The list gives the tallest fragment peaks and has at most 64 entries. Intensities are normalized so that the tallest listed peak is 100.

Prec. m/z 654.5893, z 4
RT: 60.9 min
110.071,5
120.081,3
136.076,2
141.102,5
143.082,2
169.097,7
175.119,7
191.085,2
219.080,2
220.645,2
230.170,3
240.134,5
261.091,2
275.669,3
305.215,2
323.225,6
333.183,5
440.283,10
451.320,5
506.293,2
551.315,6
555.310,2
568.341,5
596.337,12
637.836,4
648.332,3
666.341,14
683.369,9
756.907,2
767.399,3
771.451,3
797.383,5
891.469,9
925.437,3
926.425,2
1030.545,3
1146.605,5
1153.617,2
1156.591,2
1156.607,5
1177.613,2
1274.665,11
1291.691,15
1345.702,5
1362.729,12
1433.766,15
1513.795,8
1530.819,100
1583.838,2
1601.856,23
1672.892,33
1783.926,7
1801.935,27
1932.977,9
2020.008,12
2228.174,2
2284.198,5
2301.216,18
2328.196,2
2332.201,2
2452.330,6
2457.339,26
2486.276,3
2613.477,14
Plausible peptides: {"(tmtpro)-QYSMEAAPAAPFRPSQGFLSR": "confident"}
Modified residues: a TMTpro tag on the N-terminus | Precursor error: -0.2 ppm | Cleavages seen: 11 of 20 | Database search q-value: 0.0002 | Observed mass: 2614.328 Da
Assigned peaks: 120.08: immonium F, 136.08: immonium Y, 141.10: int(AP-CO), 143.08: int(AA), 169.10: int(AP), 175.12: y1, 191.09: int(SM-CO), 219.08: int(SM), 240.13: int(AAP), 261.09: int(ME), 305.22: intact tag, 568.34: a2, 596.34: b2, 637.84: y11-NH3^2, 666.34: b3-NH3, 683.37: b3, 756.91: y14-H2O^2, 797.38: b4-NH3, 891.47: y8, 925.44: b5-H2O, 926.43: b5-NH3, 1030.55: y9-NH3, 1274.67: y11-NH3, 1291.69: y11, 1345.70: y12-NH3, 1362.73: y12, 1433.77: y13, 1513.80: y14-NH3, 1530.82: y14, 1583.84: y15-H2O, 1601.86: y15, 1672.89: y16, 1783.93: y17-H2O, 1801.94: y17, 1932.98: y18, 2020.01: y19

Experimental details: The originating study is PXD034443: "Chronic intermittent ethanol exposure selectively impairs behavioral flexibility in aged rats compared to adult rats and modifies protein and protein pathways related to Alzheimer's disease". The sample analysed here came from Rattus norvegicus. Recorded for this sample: material: hippocampus; time: young adult (8 weeks old at start); tmt mix: ethanol gavage and water gavage rats; fraction: 10. Digest: trypsin. The measurements were made on Q Exactive HF.